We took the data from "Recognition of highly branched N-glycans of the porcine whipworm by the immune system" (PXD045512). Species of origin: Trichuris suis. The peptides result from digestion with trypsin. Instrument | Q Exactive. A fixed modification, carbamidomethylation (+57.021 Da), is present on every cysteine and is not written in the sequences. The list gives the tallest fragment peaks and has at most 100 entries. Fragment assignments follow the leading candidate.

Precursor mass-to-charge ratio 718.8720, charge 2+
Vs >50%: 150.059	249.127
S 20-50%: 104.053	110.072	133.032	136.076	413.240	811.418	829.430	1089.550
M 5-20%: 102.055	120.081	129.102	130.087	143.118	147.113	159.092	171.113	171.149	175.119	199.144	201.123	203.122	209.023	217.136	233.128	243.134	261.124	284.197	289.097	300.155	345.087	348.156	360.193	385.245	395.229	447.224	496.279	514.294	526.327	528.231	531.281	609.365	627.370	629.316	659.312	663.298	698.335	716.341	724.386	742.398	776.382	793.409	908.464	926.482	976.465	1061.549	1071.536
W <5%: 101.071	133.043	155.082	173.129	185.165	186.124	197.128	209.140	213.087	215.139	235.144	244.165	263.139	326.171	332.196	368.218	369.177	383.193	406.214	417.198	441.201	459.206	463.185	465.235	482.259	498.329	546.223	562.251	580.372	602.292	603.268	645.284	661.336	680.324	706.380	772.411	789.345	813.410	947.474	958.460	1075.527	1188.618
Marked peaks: 102.055 (imm(E)) | 104.053 (imm(M)) | 136.076 (imm(Y)) | 143.118 (a2) | 150.059 (y1) | 171.113 (b2) | 171.149 (internal VV-CO) | 197.128 (internal LT-H2O) | 199.144 (internal VV) | 215.139 (internal LT) | 233.128 (internal PY-CO) | 235.144 (internal YV-CO) | 243.134 (internal IE) | 249.127 (y2) | 261.124 (internal PY) | 263.139 (internal YV) | 284.197 (b3) | 300.155 (internal GIE) | 348.156 (internal SPY) | 360.193 (internal PYV) | 385.245 (a4) | 395.229 (b4-H2O) | 413.240 (b4) | 417.198 (internal LTDS) | 447.224 (internal SPYV) | 459.206 (internal ELTD) | 463.185 (internal DSPY) | 498.329 (a5) | 526.327 (b5) | 609.365 (b6-H2O) | 627.370 (b6) | 724.386 (b7-H2O) | 742.398 (b7) | 811.418 (b8-H2O) | 829.430 (b8) | 926.482 (b9) | 1061.549 (a10) | 1071.536 (b10-H2O) | 1089.550 (b10) | 1188.618 (b11)
Interpretation: IGIELTDSPYVVM (99%)
Modifications: none | Theoretical neutral mass: 1435.7269 Da | Error: +1.8 ppm | Intensity explained: 62% | Bond coverage: 11 of 12 | Protein match: phosphoenolpyruvate carboxykinase (GTP) (M513_02015, A0A085MIT4) | Residues: 171-183 | Species: Trichuris suis